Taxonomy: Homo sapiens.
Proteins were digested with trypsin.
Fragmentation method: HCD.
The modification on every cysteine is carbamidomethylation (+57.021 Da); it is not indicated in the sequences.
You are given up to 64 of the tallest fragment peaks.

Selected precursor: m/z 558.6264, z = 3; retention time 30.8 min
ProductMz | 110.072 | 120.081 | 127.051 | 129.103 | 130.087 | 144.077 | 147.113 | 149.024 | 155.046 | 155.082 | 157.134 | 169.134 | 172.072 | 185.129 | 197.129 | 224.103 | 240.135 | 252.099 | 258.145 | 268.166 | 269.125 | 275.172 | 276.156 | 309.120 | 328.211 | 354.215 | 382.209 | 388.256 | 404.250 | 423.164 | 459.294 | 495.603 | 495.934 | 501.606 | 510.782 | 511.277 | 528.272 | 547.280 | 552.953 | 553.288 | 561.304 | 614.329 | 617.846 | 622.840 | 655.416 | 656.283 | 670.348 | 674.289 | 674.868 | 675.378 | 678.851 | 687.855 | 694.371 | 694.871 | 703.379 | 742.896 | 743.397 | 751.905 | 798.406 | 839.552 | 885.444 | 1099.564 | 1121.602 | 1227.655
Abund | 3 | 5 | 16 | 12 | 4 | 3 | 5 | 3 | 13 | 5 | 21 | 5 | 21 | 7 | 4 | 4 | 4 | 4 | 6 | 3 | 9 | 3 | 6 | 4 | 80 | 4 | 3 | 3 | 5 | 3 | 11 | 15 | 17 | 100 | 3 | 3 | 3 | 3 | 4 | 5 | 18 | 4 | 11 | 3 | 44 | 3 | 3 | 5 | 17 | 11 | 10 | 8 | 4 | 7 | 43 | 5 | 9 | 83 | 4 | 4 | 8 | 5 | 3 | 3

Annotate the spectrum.
mz,ion
147.113,y(1) +K
276.156,y(2) +E
404.250,y(3) +K
510.782,y(8)++
1121.602,y(9) +T
561.304,y(9)++
617.846,y(10)++ +I
674.868,y(11)++ +N
703.379,y(12)++ +G
751.905,y(13)++ +P
501.606,y(13)+++
172.072,b(2) +GN
269.125,b(3) +P
129.103,y(1)-H2O
130.087,y(1)-NH3
258.145,y(2)-H2O
694.371,y(12)-H2O++
694.871,y(12)-NH3++
742.896,y(13)-H2O++
743.397,y(13)-NH3++
155.046,b(2)-NH3
252.099,b(3)-NH3
309.120,b(4)-NH3
423.164,b(5)-NH3
144.077,a(2)
552.953,precursor-NH3+++
382.209,PGNI internal
553.288,precursor-NH3+++ isotope

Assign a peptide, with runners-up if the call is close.
GNPGNITSRLMEKEK (prob. 99%)